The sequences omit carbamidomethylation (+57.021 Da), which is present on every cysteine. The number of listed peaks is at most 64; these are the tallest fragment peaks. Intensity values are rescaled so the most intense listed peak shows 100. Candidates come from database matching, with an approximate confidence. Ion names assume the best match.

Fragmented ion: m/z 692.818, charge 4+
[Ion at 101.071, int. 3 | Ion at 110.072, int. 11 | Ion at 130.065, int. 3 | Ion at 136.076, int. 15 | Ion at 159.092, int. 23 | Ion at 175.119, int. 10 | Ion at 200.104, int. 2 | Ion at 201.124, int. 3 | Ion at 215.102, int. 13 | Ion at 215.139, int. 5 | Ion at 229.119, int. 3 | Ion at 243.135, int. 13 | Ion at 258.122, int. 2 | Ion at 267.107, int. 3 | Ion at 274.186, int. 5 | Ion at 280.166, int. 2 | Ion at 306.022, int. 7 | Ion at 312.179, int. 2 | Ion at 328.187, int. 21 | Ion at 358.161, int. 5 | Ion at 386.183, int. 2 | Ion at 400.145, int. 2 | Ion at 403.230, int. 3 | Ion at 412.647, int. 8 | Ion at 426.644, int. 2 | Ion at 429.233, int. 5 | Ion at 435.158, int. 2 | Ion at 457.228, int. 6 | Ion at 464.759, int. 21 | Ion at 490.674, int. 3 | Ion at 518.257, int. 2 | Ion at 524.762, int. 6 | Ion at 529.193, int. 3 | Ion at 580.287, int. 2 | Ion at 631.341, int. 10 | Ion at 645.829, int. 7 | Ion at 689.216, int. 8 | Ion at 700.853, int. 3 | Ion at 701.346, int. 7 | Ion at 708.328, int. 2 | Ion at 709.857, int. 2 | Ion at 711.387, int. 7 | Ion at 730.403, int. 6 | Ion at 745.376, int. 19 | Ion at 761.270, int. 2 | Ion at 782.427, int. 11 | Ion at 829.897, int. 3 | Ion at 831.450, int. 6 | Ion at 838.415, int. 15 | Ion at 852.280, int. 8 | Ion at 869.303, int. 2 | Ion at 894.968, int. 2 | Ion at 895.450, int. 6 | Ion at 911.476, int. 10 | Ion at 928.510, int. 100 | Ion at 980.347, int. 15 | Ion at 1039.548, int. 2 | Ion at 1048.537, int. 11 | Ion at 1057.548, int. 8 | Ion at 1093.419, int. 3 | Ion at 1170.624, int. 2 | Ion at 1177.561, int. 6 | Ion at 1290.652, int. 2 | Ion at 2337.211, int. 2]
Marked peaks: y1 +R at 175.119 | y2 +H at 312.179 | y6 at 711.387 | y7 +A at 782.427 | y8 +E at 911.476 | y9 +H at 1048.537 | y9++ at 524.762 | y10 +E at 1177.561 | y11 +L at 1290.652 | y11++ at 645.829 | y12++ +Q at 709.857 | y13++ +A at 745.376 | y14++ +W at 838.415 | y15++ +I at 894.968 | b3 +MMH at 400.145 | b4 +E at 529.193 | b5 +C at 689.216 | b6 +Y at 852.280 | b6++ at 426.644 | b7 +Q at 980.347 | b7++ at 490.674 | b8 +I at 1093.419 | y10-H2O++ at 580.287 | y12-H2O++ at 700.853 | y12-NH3++ at 701.346 | y14-NH3++ at 829.897 | int. AQ at 200.104 | int. LE-CO at 215.139 | int. LE at 243.135 | int. WA at 258.122 | int. HE at 267.107 | int. WAQ at 386.183 | immonium Q at 101.071 | immonium H at 110.072 | immonium Y at 136.076 | immonium W at 159.092
Suggested sequence: MMHECYQIWAQLEHEAGTQLHR
Probability correct: 0.99
Modifications: only the fixed ones
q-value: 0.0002
Precursor neutral mass: 2767.243 Da
Order not shown by the fragments: M1-H3, G17-L20

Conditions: The material is from Homo sapiens. Recorded for this sample: run type: fraction series; material: kidney cortex biopsy, pooled; fraction: gel slice 15. Peptides were generated by digestion with trypsin. Instrument used: Q Exactive HF.